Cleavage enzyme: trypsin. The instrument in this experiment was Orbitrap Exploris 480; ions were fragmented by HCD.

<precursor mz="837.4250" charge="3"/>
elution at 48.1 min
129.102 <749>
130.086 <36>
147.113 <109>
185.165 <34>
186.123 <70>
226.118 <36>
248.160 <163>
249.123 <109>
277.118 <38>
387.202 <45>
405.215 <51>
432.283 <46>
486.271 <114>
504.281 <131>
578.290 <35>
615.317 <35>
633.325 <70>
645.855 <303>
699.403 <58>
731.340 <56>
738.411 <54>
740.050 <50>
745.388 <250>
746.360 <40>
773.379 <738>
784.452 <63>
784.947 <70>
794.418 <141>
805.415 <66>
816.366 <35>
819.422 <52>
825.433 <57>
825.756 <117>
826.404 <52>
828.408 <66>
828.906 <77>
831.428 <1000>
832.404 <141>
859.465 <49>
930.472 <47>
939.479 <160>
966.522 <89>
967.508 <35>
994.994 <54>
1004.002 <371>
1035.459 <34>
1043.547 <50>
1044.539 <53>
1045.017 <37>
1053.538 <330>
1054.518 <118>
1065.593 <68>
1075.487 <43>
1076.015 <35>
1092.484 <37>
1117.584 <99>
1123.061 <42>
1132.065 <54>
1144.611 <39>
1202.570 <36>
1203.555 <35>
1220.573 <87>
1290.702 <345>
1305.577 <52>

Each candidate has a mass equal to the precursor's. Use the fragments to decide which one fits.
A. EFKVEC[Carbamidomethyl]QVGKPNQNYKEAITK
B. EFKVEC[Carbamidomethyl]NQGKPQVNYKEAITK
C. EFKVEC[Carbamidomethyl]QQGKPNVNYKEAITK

Result: B, EFKVEC[Carbamidomethyl]NQGKPQVNYKEAITK.

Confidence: 0.99
Assignments: 831.428 (parent-H2O^3), 129.102 (y1-H2O), 1004.002 (y17^2), 1290.702 (y11), 1053.538 (y18^2), 645.855 (y11^2), 745.388 (y19^3), 248.160 (y2), 939.479 (y16^2), 794.418 (y20^3), 504.281 (b4), 486.271 (b4-H2O), 249.123 (a2), 147.113 (y1), 1117.584 (y19^2), 966.522 (y8), 1220.573 (b10), 633.325 (b5), 186.123 (GK internal), 1065.593 (y9), 738.411 (y13^2), 1132.065 (b19^2), 994.994 (y17-H2O^2), 1044.539 (y18-H2O^2), 405.215 (b3), 859.465 (y15^2), 930.472 (y16-H2O^2), 432.283 (y4), 387.202 (b3-H2O), 1123.061 (b19-H2O^2), 277.118 (b2), 1092.484 (b9), 1045.017 (y18-NH3^2), 1202.570 (b10-H2O), 130.086 (y1-NH3), 226.118 (PQ internal), 1203.555 (b10-NH3), 615.317 (b5-H2O), 1035.459 (b8)